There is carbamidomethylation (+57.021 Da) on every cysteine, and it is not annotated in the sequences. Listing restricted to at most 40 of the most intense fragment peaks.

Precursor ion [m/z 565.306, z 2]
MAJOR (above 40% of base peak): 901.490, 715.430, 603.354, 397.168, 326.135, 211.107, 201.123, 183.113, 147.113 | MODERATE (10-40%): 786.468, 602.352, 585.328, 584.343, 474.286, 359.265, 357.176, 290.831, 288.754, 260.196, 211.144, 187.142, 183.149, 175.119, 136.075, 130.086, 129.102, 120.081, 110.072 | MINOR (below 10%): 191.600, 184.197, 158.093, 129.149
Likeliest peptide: EVDALQDVLK
Confidence in the match: 0.99
Not ruled out: n/a
PTMs: none
Calculated mass: 1128.6027 Da
Share of listed intensity explained: 69%
Backbone bonds with an ion: 8 of 9
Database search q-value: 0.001
Protein: Male fertility factor kl5 (kl-5, Q5LJN5)
Position in protein: 3154-3163
Labelled peaks:
y1: 147.113
y2: 260.196
y3: 359.265
y4: 474.286
y5: 602.352
y6: 715.430
y7: 786.468
y8: 901.490
y1-H2O: 129.102
y1-NH3: 130.086
y5-H2O: 584.343
y5-NH3: 585.328
b2-H2O: 211.107
b3-H2O: 326.135
b4-H2O: 397.168
a2: 201.123
internal LQD: 357.176

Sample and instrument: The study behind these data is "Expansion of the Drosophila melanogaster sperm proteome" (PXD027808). The sample comes from Drosophila melanogaster. Recorded for this sample: strain: w1118; material: sperm from seminal vesicles; time: 7 days old; medium: cornmeal medium. Proteins were cut into peptides with trypsin. Run on Q Exactive.